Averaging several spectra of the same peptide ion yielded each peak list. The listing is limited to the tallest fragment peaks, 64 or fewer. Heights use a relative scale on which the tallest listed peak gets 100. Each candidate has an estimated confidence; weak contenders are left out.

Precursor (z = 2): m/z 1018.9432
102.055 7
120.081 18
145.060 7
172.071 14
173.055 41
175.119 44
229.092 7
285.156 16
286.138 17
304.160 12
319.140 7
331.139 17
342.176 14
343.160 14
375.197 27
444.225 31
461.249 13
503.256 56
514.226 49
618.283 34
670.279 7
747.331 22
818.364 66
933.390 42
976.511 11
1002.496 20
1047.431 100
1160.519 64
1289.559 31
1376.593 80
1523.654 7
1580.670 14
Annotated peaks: y1 = 175.119; y2 = 304.160; y3 = 375.197; y4 = 503.256; y5 = 618.283; y6 = 747.331; y7 = 818.364; y8 = 933.390; y9 = 1047.431; y10 = 1160.519; y11 = 1289.559; y12 = 1376.593; y13 = 1523.654; y14 = 1580.670; b1 = 173.055; b2 = 286.138; b3 = 343.160; b5 = 514.226; a1 = 145.060; int(GN) = 172.071; int(GNG) = 229.092; int(IGN) = 285.156; int(NGF) = 319.140; int(IGNG) = 342.176; imm. E = 102.055; imm. F = 120.081
Peptide candidates:
1. (carb)-EIGNGFSELNDAEDQAER	99%
Elemental formula: C82H125N25O36 | Matched intensity: 89% | Protein: Lysine--tRNA ligase, heat inducible (lysU, P0A8N5) | Protein's organism: Escherichia coli

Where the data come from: Sample origin: Escherichia coli. Fragmentation | HCD.